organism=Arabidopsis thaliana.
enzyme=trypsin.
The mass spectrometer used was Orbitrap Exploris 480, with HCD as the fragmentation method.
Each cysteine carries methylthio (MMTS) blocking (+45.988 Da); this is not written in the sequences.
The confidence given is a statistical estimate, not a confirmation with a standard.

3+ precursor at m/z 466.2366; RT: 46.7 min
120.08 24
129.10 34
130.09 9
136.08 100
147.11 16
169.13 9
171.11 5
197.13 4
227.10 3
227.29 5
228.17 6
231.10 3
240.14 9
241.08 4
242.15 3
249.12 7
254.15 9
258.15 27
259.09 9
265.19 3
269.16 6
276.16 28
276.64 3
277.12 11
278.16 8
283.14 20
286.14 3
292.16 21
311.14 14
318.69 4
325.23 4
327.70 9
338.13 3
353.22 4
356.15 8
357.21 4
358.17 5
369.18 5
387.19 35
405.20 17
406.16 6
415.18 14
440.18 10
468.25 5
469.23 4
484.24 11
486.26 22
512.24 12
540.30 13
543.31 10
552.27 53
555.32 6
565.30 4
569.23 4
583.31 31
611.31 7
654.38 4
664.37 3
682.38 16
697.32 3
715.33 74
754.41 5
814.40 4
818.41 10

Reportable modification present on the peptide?
No, there is none to report.

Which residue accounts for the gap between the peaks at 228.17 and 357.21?
Subtraction gives 129.04, which matches the residue mass of glutamate (E) (129.04).

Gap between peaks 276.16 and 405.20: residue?
Taking the difference yields 129.04, in agreement with glutamate (E), residue mass 129.04.

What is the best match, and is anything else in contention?
VKEEPVYFEEK (99%)

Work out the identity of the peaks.
Imm-Y at 136.08, y5 at 715.33, y4 at 552.27, y3-H2O at 387.19, y1-H2O at 129.10, b5 at 583.31, y2 at 276.16, y2-H2O at 258.15, Imm-F at 120.08, b4 at 486.26, b5^2 at 292.16, YF-CO internal at 283.14, y3 at 405.20, y1 at 147.11, b6 at 682.38, YF internal at 311.14, y8-NH3^2 at 512.24, KEEP internal at 484.24, FE internal at 277.12, YFE internal at 440.18, PV-CO internal at 169.13, EE internal at 259.09, y1-NH3 at 130.09, EEP internal at 356.15, FE-CO internal at 249.12, a5 at 555.32, b2 at 228.17, FEE internal at 406.16, y5^2 at 358.17, b4-H2O at 468.25, PV internal at 197.13, EE-H2O internal at 241.08, b3 at 357.21, b4-NH3 at 469.23, b5-H2O at 565.30, y6 at 814.40, a6 at 654.38, YFEE internal at 569.23, EEP-H2O internal at 338.13, EE-CO internal at 231.10, b6-H2O at 664.37, y4^2 at 276.64, EP internal at 227.10, y5-H2O at 697.32